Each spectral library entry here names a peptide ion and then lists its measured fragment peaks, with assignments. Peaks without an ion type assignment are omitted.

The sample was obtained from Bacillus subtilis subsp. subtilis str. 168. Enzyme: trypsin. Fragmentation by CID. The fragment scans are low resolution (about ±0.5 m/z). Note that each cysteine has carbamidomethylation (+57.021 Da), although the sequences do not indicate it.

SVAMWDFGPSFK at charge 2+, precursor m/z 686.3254
```text
peak 258.2 / 146 = b3,
peak 371.3 / 55 = b4-H2O,
peak 389.2 / 161 = b4,
peak 478.3 / 337 = y4,
peak 492.3 / 116 = y8++,
peak 535.4 / 279 = y5,
peak 557.3 / 158 = b5-H2O,
peak 558.0 / 56 = y9++,
peak 575.2 / 128 = b5,
peak 593.3 / 291 = y10++,
peak 677.6 / 280 = p-H2O++,
peak 797.4 / 656 = y7,
peak 819.5 / 70 = b7-H2O,
peak 837.5 / 75 = b7,
peak 876.5 / 82 = b8-H2O,
peak 894.5 / 166 = b8,
peak 983.5 / 999 = y8,
peak 1114.6 / 223 = y9,
peak 1185.6 / 527 = y10
```
Assignment confidence: near certain